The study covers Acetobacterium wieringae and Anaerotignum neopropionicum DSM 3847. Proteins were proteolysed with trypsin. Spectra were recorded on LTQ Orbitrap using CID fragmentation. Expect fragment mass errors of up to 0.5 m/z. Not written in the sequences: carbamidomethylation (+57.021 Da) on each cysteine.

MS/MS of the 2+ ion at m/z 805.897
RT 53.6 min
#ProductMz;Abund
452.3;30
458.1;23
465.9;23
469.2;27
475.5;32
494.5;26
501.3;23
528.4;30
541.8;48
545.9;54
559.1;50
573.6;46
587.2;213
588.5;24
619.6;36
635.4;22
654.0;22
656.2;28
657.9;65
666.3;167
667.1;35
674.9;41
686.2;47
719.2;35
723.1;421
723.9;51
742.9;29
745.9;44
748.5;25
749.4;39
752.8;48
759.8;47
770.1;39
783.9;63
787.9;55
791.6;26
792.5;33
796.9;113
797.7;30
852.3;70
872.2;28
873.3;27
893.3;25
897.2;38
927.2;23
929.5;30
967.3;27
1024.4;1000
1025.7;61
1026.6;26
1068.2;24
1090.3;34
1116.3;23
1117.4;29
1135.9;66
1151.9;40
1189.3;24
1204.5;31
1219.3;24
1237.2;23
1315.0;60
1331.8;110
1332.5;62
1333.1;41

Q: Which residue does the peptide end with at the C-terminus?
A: Phenylalanine (F).

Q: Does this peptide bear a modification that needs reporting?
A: No modification to report.

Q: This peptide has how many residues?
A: Residue count: 13.

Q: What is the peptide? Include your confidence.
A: ELMNVPENYEILF, 0.90

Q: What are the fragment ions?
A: 1024.4: y8+; 587.2: b5+; 666.3: b6-H2O+ or y5-H2O+; 796.9: prec-H2O++; 1332.5: b11+; 1090.3: b9+

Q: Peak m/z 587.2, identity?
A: mz=587.2; ion=b5+; description=the first 5 residues (ELMNV), charge 1+